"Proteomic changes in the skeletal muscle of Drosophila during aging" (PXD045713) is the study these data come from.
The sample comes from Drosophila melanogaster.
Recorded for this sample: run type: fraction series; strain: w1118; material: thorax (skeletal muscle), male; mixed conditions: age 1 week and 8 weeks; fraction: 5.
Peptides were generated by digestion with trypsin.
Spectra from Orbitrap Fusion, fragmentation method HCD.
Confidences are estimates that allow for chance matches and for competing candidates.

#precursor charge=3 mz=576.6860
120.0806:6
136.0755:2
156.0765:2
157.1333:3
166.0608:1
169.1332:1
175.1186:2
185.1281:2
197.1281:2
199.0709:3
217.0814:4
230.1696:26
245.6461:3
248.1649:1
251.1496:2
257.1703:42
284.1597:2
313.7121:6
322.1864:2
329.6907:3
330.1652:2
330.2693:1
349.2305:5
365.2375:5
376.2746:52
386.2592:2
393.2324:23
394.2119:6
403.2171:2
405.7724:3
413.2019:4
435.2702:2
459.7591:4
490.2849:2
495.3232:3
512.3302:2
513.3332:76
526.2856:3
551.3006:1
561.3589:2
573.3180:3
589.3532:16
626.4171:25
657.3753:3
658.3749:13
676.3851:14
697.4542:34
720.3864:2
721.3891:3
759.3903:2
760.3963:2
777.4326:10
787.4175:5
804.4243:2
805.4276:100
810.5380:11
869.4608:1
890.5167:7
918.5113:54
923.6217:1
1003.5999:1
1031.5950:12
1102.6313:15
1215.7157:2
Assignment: (tmt)-YPVSEIIAIHK(tmt) (99%)
Modifications: a TMT 6/10/11-plex tag on the N-terminus and a TMT 6/10/11-plex tag on K11
Elemental formula: C76[13C]8H136N16[15N]2O20
Monoisotopic mass: 1727.0387 Da
Precursor error: -1.5 ppm
Intensity explained: 92%
Bond coverage: 10 of 10
From protein: Isoleucine--tRNA ligase, cytoplasmic (IleRS, Q8MSW0)
Species: Drosophila melanogaster
Order not shown by the fragments: none
Assigned peaks:
y1 +K(tmt)	376.2746
y2 +H	513.3332
y2(2+)	257.1703
y3 +I	626.4171
y3(2+)	313.7121
y4 +A	697.4542
y4(2+)	349.2305
y5 +I	810.5380
y5(2+)	405.7724
y6 +I	923.6217
b1 +(tmt)-Y	393.2324
b2 +P	490.2849
b3 +V	589.3532
b4 +S	676.3851
b5 +E	805.4276
b6 +I	918.5113
b7 +I	1031.5950
b8 +A	1102.6313
b9 +I	1215.7157
y2-H2O	495.3232
b4-H2O	658.3749
b5-H2O	787.4175
a1	365.2375
a3	561.3589
a5	777.4326
a6	890.5167
a7	1003.5999
IA-CO internal	157.1333
PV-CO internal	169.1332
IA internal	185.1281
PV internal	197.1281
SE-H2O internal	199.0709
SE internal	217.0814
IH internal	251.1496
PVS internal	284.1597
AIH internal	322.1864
SEI internal	330.1652
PVSE internal	413.2019
IAIH internal	435.2702
PVSEI internal	526.2856
imm Y	136.0755
cleaved tag	230.1696